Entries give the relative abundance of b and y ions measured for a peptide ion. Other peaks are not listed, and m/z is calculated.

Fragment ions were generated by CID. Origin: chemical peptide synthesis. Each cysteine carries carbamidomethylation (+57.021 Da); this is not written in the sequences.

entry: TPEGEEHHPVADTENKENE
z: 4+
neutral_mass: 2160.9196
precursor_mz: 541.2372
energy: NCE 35
mz: [199.108, 260.124, 262.103, 317.146, 328.150, 371.837, 381.667, 385.172, 391.146, 395.516, 432.191, 433.858, 459.191, 461.544, 467.541, 507.717, 510.555, 514.214, 519.241, 548.569, 557.252, 574.757, 591.268, 592.770, 623.283, 633.284, 634.282, 643.257, 650.284, 655.280, 672.296, 687.631, 691.813, 700.807, 760.342, 762.326, 765.329, 780.316, 822.350, 824.864, 863.374, 886.398, 917.375, 917.896, 978.401, 1014.428, 1049.438, 1113.496, 1382.618]
h: [1, 1, 2, 6, 1, 1, 2, 1, 1, 1, 2, 3, 1, 4, 12, 1, 100, 3, 5, 3, 2, 1, 5, 3, 1, 43, 28, 4, 8, 1, 27, 1, 12, 30, 1, 2, 13, 1, 2, 1, 1, 1, 1, 1, 1, 1, 1, 1, 1]
assignment: ["b2", "y4++", "y2", "y5++", "b3", "b10+++", "y6++", "b4", "y3", "b11+++", "y7++", "b12+++", "b8++", "y12+++", "b13+++", "b9++", "b14+++", "b5", "y4", "b15+++", "b10++", "y10++", "b16+++", "b11++", "y11++", "y5", "b17+++", "b6", "b12++", "y17+++", "b18+++", "y18+++", "y12++", "b13++", "y13++", "y6", "b14++", "b7", "b15++", "y14++", "y7", "b16++", "b8", "y16++", "y8", "b9", "y9", "b10", "y12"]

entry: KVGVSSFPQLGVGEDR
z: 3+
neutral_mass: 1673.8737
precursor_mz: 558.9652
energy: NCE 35
mz: [175.119, 210.098, 228.171, 236.150, 238.609, 285.192, 288.143, 290.146, 316.654, 353.200, 373.196, 384.261, 401.727, 419.188, 437.225, 465.756, 471.293, 476.210, 485.751, 522.298, 550.809, 559.285, 575.278, 600.343, 602.801, 628.854, 632.300, 646.318, 693.375, 705.393, 724.362, 745.384, 750.888, 773.897, 802.446, 873.442, 930.504, 970.495, 1043.588, 1100.610, 1117.564]
h: [1, 1, 1, 1, 1, 1, 4, 4, 3, 1, 17, 14, 4, 11, 1, 19, 3, 83, 57, 54, 12, 1, 30, 64, 2, 12, 100, 16, 6, 35, 4, 35, 2, 1, 3, 2, 14, 3, 3, 3, 1]
assignment: ["y1", "y3++", "b2", "b5++", "y4++", "b3", "y5++", "y2", "y6++", "b7++", "y7++", "b4", "b8++", "y3", "y8++", "b9++", "b5", "y4", "y9++", "b10++", "b11++", "y10++", "y5", "b12++", "y11++", "b13++", "y6", "y12++", "b14++", "b7", "y14++", "y7", "b15++", "y15++", "b8", "y8", "b9", "y9", "b10", "b11", "y10"]

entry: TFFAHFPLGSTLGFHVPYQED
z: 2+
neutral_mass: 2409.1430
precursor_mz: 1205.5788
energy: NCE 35
mz: [391.146, 396.192, 467.229, 553.277, 554.209, 602.785, 603.801, 604.288, 651.262, 653.309, 660.343, 725.336, 750.330, 751.356, 762.388, 830.917, 848.409, 880.451, 887.389, 903.938, 928.978, 961.493, 1018.515, 1034.458, 1091.479, 1105.547, 1155.055, 1206.594, 1305.611, 1319.678, 1376.700, 1392.643, 1449.664, 1523.768, 1562.749, 1659.801, 1660.827, 1759.896, 1806.870, 1856.948, 1943.929]
h: [2, 1, 1, 1, 2, 1, 1, 10, 56, 1, 1, 1, 9, 45, 1, 4, 1, 9, 9, 2, 1, 7, 4, 3, 11, 3, 1, 1, 4, 7, 5, 5, 11, 14, 3, 81, 77, 100, 20, 1, 3]
assignment: ["y3", "b3", "b4", "b10++", "y4", "y10++", "b11++", "b5", "y5", "y11++", "b12++", "y13++", "y6", "b6", "b14++", "b15++", "b7", "b16++", "y7", "y16++", "b17++", "b8", "b9", "y8", "y9", "b10", "y20++", "b11", "y11", "b12", "b13", "y12", "y13", "b14", "y14", "y15", "b15", "b16", "y16", "b17", "y17"]

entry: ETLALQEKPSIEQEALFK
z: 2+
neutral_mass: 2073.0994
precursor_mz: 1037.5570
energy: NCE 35
mz: [294.181, 344.182, 407.265, 415.219, 478.302, 528.303, 549.295, 581.311, 607.345, 645.359, 656.361, 670.359, 734.388, 735.404, 785.404, 834.428, 864.446, 865.970, 890.970, 913.499, 922.512, 964.504, 973.036, 977.530, 1010.552, 1064.562, 1097.584, 1161.615, 1210.668, 1289.710, 1339.710, 1418.753, 1546.811, 1596.812, 1659.895, 1667.849, 1730.932, 1780.933, 1844.016, 1928.001]
h: [1, 1, 2, 2, 4, 2, 1, 1, 2, 1, 3, 1, 1, 8, 11, 5, 8, 8, 3, 7, 7, 5, 3, 2, 4, 5, 1, 100, 5, 26, 6, 17, 7, 4, 4, 4, 1, 8, 1, 3]
assignment: ["y2", "b3", "y3", "b4", "y4", "b5", "b10++", "y10++", "y5", "y11++", "b6", "b12++", "b13++", "y6", "b7", "b15++", "y7", "y15++", "b16++", "b8", "y16++", "b17++", "y17++", "y8", "b9", "y9", "b10", "y10", "b11", "y11", "b12", "y12", "y13", "b14", "y14", "b15", "y15", "b16", "y16", "b17"]

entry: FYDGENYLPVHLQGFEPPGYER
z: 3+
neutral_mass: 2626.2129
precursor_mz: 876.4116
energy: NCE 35
mz: [262.627, 304.162, 311.139, 311.153, 359.680, 424.201, 426.166, 467.225, 483.187, 524.246, 526.246, 590.275, 612.230, 621.299, 718.352, 724.846, 726.273, 764.881, 817.386, 847.394, 869.949, 889.336, 994.463, 1002.420, 1051.484, 1052.494, 1073.024, 1162.537, 1179.543, 1198.542, 1292.627, 1335.600, 1429.686, 1576.743, 1625.807, 1633.765, 1909.875]
h: [1, 1, 7, 7, 9, 2, 13, 1, 2, 2, 1, 3, 11, 8, 100, 8, 9, 3, 6, 23, 13, 7, 12, 44, 29, 15, 24, 6, 11, 4, 5, 3, 5, 1, 2, 1, 5]
assignment: ["y4++", "y2", "b2", "y5++", "y6++", "y7++", "b3", "y3", "b4", "y4", "y9++", "y10++", "b5", "y5", "y6", "b12++", "b6", "y13++", "b14++", "y7", "y15++", "b7", "y8", "b8", "y9", "b18++", "y18++", "b20++", "y10", "b10", "y11", "b11", "y12", "b13", "y14", "b14", "b16"]

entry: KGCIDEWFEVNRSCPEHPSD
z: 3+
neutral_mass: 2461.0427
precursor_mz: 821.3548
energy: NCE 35
mz: [292.619, 318.130, 341.146, 346.154, 352.158, 421.161, 445.197, 455.188, 459.238, 464.677, 518.732, 542.727, 574.265, 583.253, 584.231, 599.749, 632.787, 649.283, 681.284, 703.308, 713.804, 767.859, 787.339, 811.375, 841.315, 880.378, 889.387, 891.390, 928.346, 939.917, 944.900, 1002.413, 1004.438, 1036.456, 1058.955, 1072.968, 1084.448, 1121.494, 1138.970, 1165.498, 1167.481, 1198.491, 1264.567, 1297.559, 1378.610, 1426.602, 1534.711, 1573.670, 1621.743, 1781.773, 1878.826, 1888.792]
h: [1, 12, 1, 1, 1, 1, 1, 1, 1, 1, 1, 1, 4, 1, 1, 1, 1, 3, 3, 2, 1, 3, 2, 1, 1, 3, 1, 7, 2, 1, 7, 6, 21, 1, 15, 100, 1, 1, 3, 2, 19, 1, 1, 1, 1, 1, 1, 1, 1, 1, 1, 1]
assignment: ["y5++", "y3", "y6++", "b3", "b6++", "y7++", "b7++", "y4", "b4", "y8++", "b8++", "y9++", "b5", "b9++", "y5", "y10++", "b10++", "y11++", "y6", "b6", "y12++", "b12++", "y13++", "b13++", "y7", "y14++", "b7", "b14++", "y8", "b15++", "y15++", "y16++", "b16++", "b8", "y17++", "b17++", "y9", "b18++", "y18++", "b9", "y19++", "y10", "b10", "y11", "b11", "y12", "b12", "y13", "b13", "b14", "b15", "y15"]

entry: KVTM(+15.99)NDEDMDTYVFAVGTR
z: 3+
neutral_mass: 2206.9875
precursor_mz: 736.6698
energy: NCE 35
mz: [252.150, 276.167, 329.218, 333.188, 353.165, 375.219, 432.257, 475.200, 476.254, 503.294, 507.274, 590.297, 598.234, 648.758, 650.362, 687.822, 705.324, 730.289, 749.430, 752.343, 779.824, 809.856, 853.358, 866.878, 888.876, 912.494, 938.411, 940.396, 949.393, 966.921, 1013.541, 1017.445, 1040.453, 1080.434, 1128.568, 1195.461, 1259.609, 1296.508, 1459.572, 1558.640]
h: [3, 11, 11, 50, 13, 17, 34, 15, 12, 47, 14, 18, 33, 45, 100, 34, 86, 61, 64, 25, 77, 40, 74, 30, 65, 36, 94, 30, 19, 96, 10, 15, 59, 6, 3, 8, 4, 8, 15, 1]
assignment: ["y5++", "y2", "b3", "y3", "b6++", "y7++", "y4", "b8++", "b4", "y5", "y9++", "b5", "b10++", "b11++", "y6", "y12++", "b6", "b12++", "y7", "y13++", "b13++", "y14++", "b14++", "y15++", "b15++", "y8", "b16++", "y16++", "b8", "b17++", "y9", "b18++", "y18++", "b9", "y10", "b10", "y11", "b11", "b12", "b13"]

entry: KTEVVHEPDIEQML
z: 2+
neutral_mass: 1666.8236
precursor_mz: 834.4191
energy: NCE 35
mz: [263.142, 359.193, 391.201, 412.219, 458.261, 518.259, 520.244, 556.258, 557.329, 633.328, 639.322, 655.326, 694.388, 719.848, 748.355, 770.372, 823.431, 845.407]
h: [9, 8, 12, 4, 25, 4, 18, 8, 52, 26, 53, 17, 98, 21, 10, 100, 100, 69]
assignment: ["y2", "b3", "y3", "b7++", "b4", "b9++", "y4", "y9++", "b5", "y5", "b11++", "y11++", "b6", "y12++", "y6", "y13++", "b7", "y7"]

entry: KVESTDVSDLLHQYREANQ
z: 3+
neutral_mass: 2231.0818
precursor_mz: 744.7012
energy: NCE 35
mz: [228.171, 261.119, 273.150, 309.154, 332.156, 357.213, 380.198, 423.714, 444.245, 461.199, 481.227, 523.244, 537.769, 545.293, 579.786, 594.311, 617.300, 636.328, 660.320, 662.841, 693.842, 726.870, 737.358, 759.388, 780.363, 786.892, 808.402, 844.405, 846.420, 886.452, 894.929, 908.422, 938.445, 950.974, 961.447, 986.492, 1002.966, 1043.514, 1045.481, 1052.501, 1074.531, 1158.565, 1187.615, 1271.649, 1324.674, 1386.676, 1452.733, 1473.708, 1572.776, 1615.796, 1687.803]
h: [1, 2, 1, 1, 1, 5, 1, 1, 1, 1, 1, 19, 1, 2, 2, 1, 12, 26, 11, 20, 3, 33, 4, 3, 27, 24, 5, 10, 1, 10, 14, 32, 40, 6, 23, 25, 98, 50, 28, 100, 8, 4, 16, 3, 3, 1, 1, 2, 1, 1, 1]
assignment: ["b2", "y2", "b5++", "y5++", "y3", "b3", "b7++", "b8++", "b4", "y4", "b9++", "y8++", "b10++", "b5", "y9++", "b11++", "y5", "y10++", "b6", "b12++", "y11++", "b13++", "y12++", "b7", "y6", "y13++", "b14++", "y14++", "b8", "b15++", "y15++", "y7", "y16++", "b16++", "b9", "b17++", "y17++", "b18++", "y8", "y18++", "b10", "y9", "b11", "y10", "b12", "y11", "b13", "y12", "y13", "b14", "y14"]

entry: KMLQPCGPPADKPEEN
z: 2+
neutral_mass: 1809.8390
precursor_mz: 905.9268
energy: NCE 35
mz: [260.143, 262.103, 373.227, 391.146, 450.209, 488.199, 498.735, 501.285, 505.252, 527.246, 598.284, 598.338, 607.261, 616.294, 655.788, 662.331, 710.857, 719.817, 731.321, 758.369, 775.379, 776.359, 802.358, 815.390, 839.900, 841.879, 912.443, 996.463, 1009.496, 1053.485, 1080.533, 1195.560, 1213.515, 1310.568, 1323.655, 1420.708, 1438.627, 1549.750, 1551.711, 1678.793, 1682.751]
h: [1, 1, 9, 1, 1, 28, 1, 14, 1, 3, 12, 12, 1, 29, 14, 2, 7, 5, 8, 12, 19, 7, 2, 17, 30, 37, 2, 21, 2, 16, 15, 58, 4, 100, 62, 3, 3, 1, 4, 1, 2]
assignment: ["b2", "y2", "b3", "y3", "y8++", "y4", "y9++", "b4", "b9++", "y10++", "b11++", "b5", "y11++", "y5", "y12++", "b12++", "b13++", "y13++", "y6", "b6", "b14++", "y14++", "y7", "b7", "b15++", "y15++", "b8", "y9", "b9", "y10", "b10", "b11", "y11", "y12", "b12", "b13", "y13", "b14", "y14", "b15", "y15"]